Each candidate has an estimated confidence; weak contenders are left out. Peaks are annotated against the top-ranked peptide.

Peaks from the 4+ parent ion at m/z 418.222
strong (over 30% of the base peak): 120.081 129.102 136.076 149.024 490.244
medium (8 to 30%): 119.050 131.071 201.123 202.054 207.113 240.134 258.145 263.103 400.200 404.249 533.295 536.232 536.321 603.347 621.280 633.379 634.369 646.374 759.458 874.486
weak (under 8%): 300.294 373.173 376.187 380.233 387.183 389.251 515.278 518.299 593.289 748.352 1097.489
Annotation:
* 120.081 = F immonium
* 129.102 = y1-H2O
* 136.076 = Y immonium
* 258.145 = y2-H2O
* 263.103 = int. FD
* 373.173 = int. DKE
* 376.187 = int. LFD
* 380.233 = y6++
* 387.183 = int. EKE
* 404.249 = y3
* 515.278 = y4-H2O
* 518.299 = int. KELF
* 533.295 = y4
* 536.232 = b4
* 646.374 = y5
* 759.458 = y6
* 874.486 = y7
Best candidate: YDKELFDLLEKEK, very strong
Modified residues: none; Matched intensity: 54%; Bond coverage: 6 of 12; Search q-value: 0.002; From protein: Serine hydroxymethyltransferase (SHMT, Q8I566); Protein positions: 10-22; Measured neutral mass: 1668.859 Da

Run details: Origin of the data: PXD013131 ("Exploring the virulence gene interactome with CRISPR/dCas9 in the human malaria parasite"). This one is from Plasmodium falciparum 3D7. The protease used was trypsin. Acquired on Q Exactive HF-X with HCD.